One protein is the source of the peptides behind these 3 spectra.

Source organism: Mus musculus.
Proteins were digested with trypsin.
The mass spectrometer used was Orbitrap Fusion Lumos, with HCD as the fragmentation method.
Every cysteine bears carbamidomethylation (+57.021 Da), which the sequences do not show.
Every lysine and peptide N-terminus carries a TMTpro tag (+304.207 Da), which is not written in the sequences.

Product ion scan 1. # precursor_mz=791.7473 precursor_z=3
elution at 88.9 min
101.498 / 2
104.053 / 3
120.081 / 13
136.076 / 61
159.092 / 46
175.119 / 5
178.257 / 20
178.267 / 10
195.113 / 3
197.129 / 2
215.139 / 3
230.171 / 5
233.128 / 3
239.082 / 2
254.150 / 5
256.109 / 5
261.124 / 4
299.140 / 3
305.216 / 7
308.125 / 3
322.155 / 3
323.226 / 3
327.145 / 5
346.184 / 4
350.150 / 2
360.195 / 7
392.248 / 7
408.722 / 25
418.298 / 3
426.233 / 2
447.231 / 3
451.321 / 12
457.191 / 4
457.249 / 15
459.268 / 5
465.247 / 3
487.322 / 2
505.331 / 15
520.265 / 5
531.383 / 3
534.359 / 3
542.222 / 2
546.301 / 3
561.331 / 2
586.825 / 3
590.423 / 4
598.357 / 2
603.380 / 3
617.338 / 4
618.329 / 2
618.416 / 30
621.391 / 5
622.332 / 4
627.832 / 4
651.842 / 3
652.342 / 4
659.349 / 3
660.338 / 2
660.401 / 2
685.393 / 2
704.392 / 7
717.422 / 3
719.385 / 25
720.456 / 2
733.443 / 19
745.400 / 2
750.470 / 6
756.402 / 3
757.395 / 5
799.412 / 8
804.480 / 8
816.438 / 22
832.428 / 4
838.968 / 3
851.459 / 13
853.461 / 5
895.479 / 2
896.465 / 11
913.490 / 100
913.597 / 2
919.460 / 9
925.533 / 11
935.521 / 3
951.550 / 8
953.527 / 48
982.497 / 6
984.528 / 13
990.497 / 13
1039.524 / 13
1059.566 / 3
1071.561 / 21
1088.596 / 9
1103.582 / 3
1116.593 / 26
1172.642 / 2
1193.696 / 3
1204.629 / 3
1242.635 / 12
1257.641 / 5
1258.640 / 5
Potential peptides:
#1 SLLDGYYWSAPPPYLGNR (prob. 0.99)
Peaks accounted for: y1 +R = 175.12, y3 +GN = 346.18, y4 +L = 459.27, y5 +Y = 622.33, y6 +P = 719.39, y6++ = 360.20, y7 +P = 816.44, y7++ = 408.72, y8 +P = 913.49, y8++ = 457.25, y9 +A = 984.53, y10 +S = 1071.56, y11 +W = 1257.64, b1 +S = 392.25, b2 +L = 505.33, b3 +L = 618.42, b4 +D = 733.44, b6 +GY = 953.53, b7 +Y = 1116.59, y7-NH3 = 799.41, y8-NH3 = 896.47, y17-H2O++ = 982.50, b2-H2O = 487.32, b6-H2O = 935.52, a3 = 590.42, a6 = 925.53, a7 = 1088.60, internal-PP = 195.11, internal-PY-CO = 233.13, internal-PY = 261.12, internal-YW-CO = 322.16, internal-YW = 350.15, imm Y = 136.08, imm W = 159.09, tag ion = 305.22, y11 13C = 1258.64

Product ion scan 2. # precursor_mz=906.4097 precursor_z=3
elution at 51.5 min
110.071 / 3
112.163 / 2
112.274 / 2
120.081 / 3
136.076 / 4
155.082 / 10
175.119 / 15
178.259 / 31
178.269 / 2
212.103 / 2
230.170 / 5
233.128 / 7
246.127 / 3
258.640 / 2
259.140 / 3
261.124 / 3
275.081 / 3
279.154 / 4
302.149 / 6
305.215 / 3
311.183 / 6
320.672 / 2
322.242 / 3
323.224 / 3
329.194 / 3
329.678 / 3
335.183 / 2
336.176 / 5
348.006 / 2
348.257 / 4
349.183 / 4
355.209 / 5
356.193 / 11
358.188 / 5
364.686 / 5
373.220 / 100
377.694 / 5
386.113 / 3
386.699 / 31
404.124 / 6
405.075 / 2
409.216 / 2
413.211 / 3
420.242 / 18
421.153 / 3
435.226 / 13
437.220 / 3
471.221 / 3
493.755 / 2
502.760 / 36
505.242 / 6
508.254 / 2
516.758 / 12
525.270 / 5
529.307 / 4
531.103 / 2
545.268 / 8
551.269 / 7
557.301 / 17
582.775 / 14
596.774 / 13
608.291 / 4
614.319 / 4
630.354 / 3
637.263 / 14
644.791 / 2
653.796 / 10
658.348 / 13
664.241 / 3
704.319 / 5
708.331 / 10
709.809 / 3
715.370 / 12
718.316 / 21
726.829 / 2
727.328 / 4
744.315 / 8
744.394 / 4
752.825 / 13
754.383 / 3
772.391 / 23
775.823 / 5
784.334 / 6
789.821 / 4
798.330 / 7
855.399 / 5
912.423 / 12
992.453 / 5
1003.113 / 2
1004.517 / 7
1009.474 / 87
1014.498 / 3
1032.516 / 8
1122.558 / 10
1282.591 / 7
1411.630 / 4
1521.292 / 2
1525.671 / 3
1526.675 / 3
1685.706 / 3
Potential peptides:
#1 DHTGGPYCNECLPGFYGDPTR (prob. 0.99)
Peaks accounted for: y1 +R = 175.12, y3 +PT = 373.22, y5 +GD = 545.27, y6 +Y = 708.33, y7 +F = 855.40, y8 +G = 912.42, y9 +P = 1009.47, y9++ = 505.24, y10 +L = 1122.56, y11 +C = 1282.59, y12 +E = 1411.63, y13 +N = 1525.67, y14 +C = 1685.71, b1 +D = 420.24, b2 +H = 557.30, b2++ = 279.15, b3 +T = 658.35, b3++ = 329.68, b4 +G = 715.37, b4++ = 358.19, b5 +G = 772.39, b5++ = 386.70, b6++ +P = 435.23, b7 +Y = 1032.52, b7++ = 516.76, b8++ +C = 596.77, b9++ +N = 653.80, b10++ +E = 718.32, b11++ +C = 798.33, y2-NH3 = 259.14, y3-H2O = 355.21, y3-NH3 = 356.19, y4-NH3 = 471.22, y9-NH3 = 992.45, b3-H2O++ = 320.67, b4-H2O++ = 349.18, b5-H2O = 754.38, b5-H2O++ = 377.69, b7-H2O = 1014.50, b9-H2O++ = 644.79, b10-NH3++ = 709.81, b11-NH3++ = 789.82, a2 = 529.31, a3 = 630.35, a5 = 744.39, a7 = 1004.52, internal-GP = 155.08, internal-GGP = 212.10, internal-PY-CO = 233.13, internal-PY = 261.12, internal-CN = 275.08, internal-PGF = 302.15, internal-CNE-H2O = 386.11, internal-CNE = 404.12, internal-PYC = 421.15, internal-PGFYGD = 637.26, internal-PYCNE = 664.24, imm H = 110.07, imm F = 120.08, imm Y = 136.08, tag ion = 305.22, y13 13C = 1526.68

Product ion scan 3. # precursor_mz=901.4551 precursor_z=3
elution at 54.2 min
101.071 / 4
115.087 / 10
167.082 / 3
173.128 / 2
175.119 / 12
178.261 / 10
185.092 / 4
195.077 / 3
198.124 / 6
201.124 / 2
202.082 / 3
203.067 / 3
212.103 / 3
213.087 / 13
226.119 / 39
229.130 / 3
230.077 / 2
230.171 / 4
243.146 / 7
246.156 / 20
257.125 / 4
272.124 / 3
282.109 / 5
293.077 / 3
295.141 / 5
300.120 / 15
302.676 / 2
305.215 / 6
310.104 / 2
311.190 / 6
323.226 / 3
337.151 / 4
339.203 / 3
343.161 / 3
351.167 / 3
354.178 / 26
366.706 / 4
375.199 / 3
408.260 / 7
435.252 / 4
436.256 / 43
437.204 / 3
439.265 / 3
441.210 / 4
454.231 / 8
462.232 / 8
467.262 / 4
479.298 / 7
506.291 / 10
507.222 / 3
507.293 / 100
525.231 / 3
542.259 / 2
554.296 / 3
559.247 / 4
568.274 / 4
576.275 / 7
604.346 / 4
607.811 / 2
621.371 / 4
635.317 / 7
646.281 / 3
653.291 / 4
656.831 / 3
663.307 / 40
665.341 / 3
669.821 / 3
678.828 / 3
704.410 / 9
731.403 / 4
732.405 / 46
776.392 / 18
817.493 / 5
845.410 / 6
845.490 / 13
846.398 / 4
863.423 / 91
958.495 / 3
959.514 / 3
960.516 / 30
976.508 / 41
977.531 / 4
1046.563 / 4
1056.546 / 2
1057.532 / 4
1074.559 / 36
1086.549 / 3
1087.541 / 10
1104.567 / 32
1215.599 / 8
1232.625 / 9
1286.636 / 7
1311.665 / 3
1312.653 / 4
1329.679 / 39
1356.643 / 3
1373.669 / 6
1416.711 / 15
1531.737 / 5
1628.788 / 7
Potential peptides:
#1 MAPQLDNPDSPQQISISNSEAR (prob. 0.99)
Peaks accounted for: y1 +R = 175.12, y2 +A = 246.16, y3 +E = 375.20, y4 +S = 462.23, y5 +N = 576.28, y6 +S = 663.31, y7 +I = 776.39, y8 +S = 863.42, y9 +I = 976.51, y10 +Q = 1104.57, y11 +Q = 1232.63, y12 +P = 1329.68, y12++ = 665.34, y13 +S = 1416.71, y14 +D = 1531.74, y15 +P = 1628.79, b1 +M = 436.26, b2 +A = 507.29, b3 +P = 604.35, b4 +Q = 732.41, b5 +L = 845.49, b6 +D = 960.52, b7 +N = 1074.56, b9 +PD = 1286.64, b10 +S = 1373.67, y2-NH3 = 229.13, y5-NH3 = 559.25, y6-NH3 = 646.28, y8-H2O = 845.41, y8-NH3 = 846.40, y9-H2O = 958.50, y10-H2O = 1086.55, y10-NH3 = 1087.54, y11-NH3 = 1215.60, y11-H2O++ = 607.81, y12-H2O = 1311.67, y12-NH3 = 1312.65, y12-NH3++ = 656.83, b7-H2O = 1056.55, b7-NH3 = 1057.53, b10-NH3 = 1356.64, a1 = 408.26, a2 = 479.30, a4 = 704.41, a5 = 817.49, a7 = 1046.56, internal-SP-H2O = 167.08, internal-IS-CO = 173.13, internal-SP = 185.09, internal-PQ-CO = 198.12, internal-IS = 201.12, internal-SN = 202.08, internal-DS = 203.07, internal-NP = 212.10, internal-PD = 213.09, internal-PQ = 226.12, internal-DN = 230.08, internal-QQ = 257.13, internal-PDS-H2O = 282.11, internal-PDS = 300.12, internal-PQL = 339.20, internal-LDN = 343.16, internal-PQQ = 354.18, internal-SPQQ = 441.21, internal-PQLD = 454.23, internal-PQQI = 467.26, internal-PDSPQ = 525.23, internal-PQQIS = 554.30, internal-PQLDN = 568.27, internal-PDSPQQ = 653.29, imm Q = 101.07, tag ion = 305.22

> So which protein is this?
Laminin subunit alpha-2 (Lama2, Q60675).